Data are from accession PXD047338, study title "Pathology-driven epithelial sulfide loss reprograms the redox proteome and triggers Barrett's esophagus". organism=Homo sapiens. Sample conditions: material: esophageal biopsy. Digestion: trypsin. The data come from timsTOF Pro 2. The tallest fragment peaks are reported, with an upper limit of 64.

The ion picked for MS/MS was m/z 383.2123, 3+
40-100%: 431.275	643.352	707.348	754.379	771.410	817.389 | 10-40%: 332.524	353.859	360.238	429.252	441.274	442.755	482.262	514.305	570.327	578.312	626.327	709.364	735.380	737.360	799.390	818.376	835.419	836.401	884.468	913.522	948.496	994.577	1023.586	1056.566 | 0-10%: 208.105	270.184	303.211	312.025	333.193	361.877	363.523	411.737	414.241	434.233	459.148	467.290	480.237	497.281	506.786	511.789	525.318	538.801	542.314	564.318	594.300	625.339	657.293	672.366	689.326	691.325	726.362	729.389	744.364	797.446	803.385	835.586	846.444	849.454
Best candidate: AKLQEM[Oxidation]AGKR - 0.99
Elemental formula: C47H86N16O15S; Theoretical neutral mass: 1146.6179 Da; Precursor mass error: -2.5 ppm; Explained intensity: 40%; Bonds covered: 8 of 9; Protein's organism: Homo sapiens; Order not fixed by the main ion series: K9-R10
Fragment matches: y2 at 303.211 | y3 at 360.238 | y4 at 431.275 | y9++ at 538.801 | b5 at 570.327 | y5 at 578.312 | y6-CH4SO at 643.352 | y6 at 707.348 | y7-CH4SO at 771.410 | y7-NH3 at 818.376 | y7 at 835.419 | y8 at 948.496